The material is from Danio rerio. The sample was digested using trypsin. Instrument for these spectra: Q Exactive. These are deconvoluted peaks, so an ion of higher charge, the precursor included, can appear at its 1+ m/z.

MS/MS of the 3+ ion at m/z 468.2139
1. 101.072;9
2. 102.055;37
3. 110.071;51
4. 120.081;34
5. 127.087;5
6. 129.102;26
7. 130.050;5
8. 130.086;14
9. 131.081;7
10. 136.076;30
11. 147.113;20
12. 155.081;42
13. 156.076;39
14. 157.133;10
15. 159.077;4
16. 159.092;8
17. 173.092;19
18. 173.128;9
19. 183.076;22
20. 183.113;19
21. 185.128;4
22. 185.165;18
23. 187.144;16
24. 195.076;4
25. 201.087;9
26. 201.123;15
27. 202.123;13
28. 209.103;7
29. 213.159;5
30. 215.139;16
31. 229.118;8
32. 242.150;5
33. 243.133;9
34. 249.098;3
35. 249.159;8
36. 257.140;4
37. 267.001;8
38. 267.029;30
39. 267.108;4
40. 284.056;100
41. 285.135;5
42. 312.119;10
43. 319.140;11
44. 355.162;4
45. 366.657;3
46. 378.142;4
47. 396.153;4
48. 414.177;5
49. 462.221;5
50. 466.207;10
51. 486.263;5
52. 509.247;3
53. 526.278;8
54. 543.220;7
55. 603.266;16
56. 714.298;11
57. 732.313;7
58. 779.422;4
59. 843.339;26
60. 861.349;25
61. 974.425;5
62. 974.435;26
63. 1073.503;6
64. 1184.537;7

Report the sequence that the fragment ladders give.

Precursor record: m/z 468.2139 | charge 3+ | neutral mass 1401.620 Da.

We read the y series from the C-terminus, starting from water plus a proton (19.018):
y1 156.076: +137.058 = H
y2 319.140: +163.064 = Y
y3 466.207: +147.067 = F
y4 603.266: +137.059 = H
y5 732.313: +129.047 = E
y6 861.349: +129.036 = E
y7 974.435: +113.086 = L/I
y8 1073.503: +99.068 = V
Last y -> MH+ (whole peptide): 329.12 = a gap that this step does not resolve

Reading, N- to C-terminus: {329.12}VLEEHFYH (unresolved stretches are given as masses). Leu and Ile weigh the same, so both are written L.

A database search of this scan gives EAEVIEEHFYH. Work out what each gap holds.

329.12: EAE, 329.122 by calculation
Whole peptide: calculated 1401.620 Da, measured 1401.620.

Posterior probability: 0.99
Interpreted peaks: 102.055 (a1), 110.071 (Imm-H), 120.081 (Imm-F), 136.076 (Imm-Y), 156.076 (y1), 173.092 (a2), 183.076 (b2-H2O), 185.165 (internal-VI-CO), 201.087 (b2), 201.123 (internal-EV-CO), 213.159 (internal-VI), 215.139 (internal-IE-CO), 229.118 (internal-EV), 243.133 (internal-IE), 249.098 (internal-EH-H2O), 257.140 (internal-HF-CO), 267.108 (internal-EH), 285.135 (internal-HF), 312.119 (b3-H2O), 319.140 (y2), 366.657 (y5++), 378.142 (internal-EEH-H2O), 396.153 (internal-EEH), 414.177 (internal-EHF), 466.207 (y3), 543.220 (internal-EEHF), 603.266 (y4), 714.298 (y5-H2O), 732.313 (y5), 843.339 (y6-H2O), 861.349 (y6), 974.435 (y7), 1073.503 (y8), 1184.537 (y9-H2O)